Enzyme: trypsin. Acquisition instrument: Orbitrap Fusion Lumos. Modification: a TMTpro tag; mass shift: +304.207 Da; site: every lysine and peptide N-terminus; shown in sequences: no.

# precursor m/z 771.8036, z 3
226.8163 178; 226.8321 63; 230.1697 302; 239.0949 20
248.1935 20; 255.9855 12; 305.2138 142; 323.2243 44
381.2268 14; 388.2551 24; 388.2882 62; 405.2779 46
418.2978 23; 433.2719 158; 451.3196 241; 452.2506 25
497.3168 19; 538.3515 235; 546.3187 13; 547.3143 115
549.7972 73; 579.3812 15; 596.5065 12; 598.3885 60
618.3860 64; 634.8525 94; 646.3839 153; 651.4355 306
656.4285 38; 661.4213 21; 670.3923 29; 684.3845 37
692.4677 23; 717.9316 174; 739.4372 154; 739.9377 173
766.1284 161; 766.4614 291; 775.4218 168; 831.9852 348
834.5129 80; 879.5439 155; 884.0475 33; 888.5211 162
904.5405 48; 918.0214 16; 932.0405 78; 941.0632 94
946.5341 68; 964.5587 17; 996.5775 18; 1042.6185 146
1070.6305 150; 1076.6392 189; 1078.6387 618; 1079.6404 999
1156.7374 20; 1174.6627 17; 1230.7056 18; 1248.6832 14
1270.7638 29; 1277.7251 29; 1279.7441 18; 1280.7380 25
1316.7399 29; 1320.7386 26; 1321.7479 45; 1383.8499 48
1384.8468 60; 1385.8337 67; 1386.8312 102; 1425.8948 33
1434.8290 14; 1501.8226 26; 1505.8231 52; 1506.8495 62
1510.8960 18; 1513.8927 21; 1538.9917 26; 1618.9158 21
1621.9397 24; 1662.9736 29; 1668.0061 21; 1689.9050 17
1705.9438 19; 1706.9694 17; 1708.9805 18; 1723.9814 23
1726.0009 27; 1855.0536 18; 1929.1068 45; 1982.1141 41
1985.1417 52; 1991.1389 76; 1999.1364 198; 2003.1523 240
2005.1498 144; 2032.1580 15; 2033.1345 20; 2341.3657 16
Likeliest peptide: QNVELNKLDLSK [confident, 99%]
Molecular formula: C84[13C]21H180N20[15N]6O30 | Theoretical neutral mass: 2312.3885 Da | Bond coverage: 11 of 11 | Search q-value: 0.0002 | Measured neutral mass: 2312.389 Da
Fragment annotation: 831.9852 [b9^2]; 651.4355 [y3]; 766.4614 [y4]; 451.3196 [y1]; 538.3515 [y2]; 717.9316 [b7^2]; 775.4218 [b4]; 888.5211 [b5]; 766.1284 [parent-NH3^3]; 433.2719 [b1]; 879.5439 [y5]; 646.3839 [b3]; 305.2138 [tag ion]; 547.3143 [b2]; 941.0632 [y11^2]; 834.5129 [y9^2]; 932.0405 [b11^2]; 618.3860 [a3]; 405.2779 [a1]; 656.4285 [y6^2]; 1425.8948 [y7]; 884.0475 [y10^2]; 1662.9736 [b9]; 1538.9917 [y8]; 661.4213 [int(KLD)]; 1668.0061 [y9]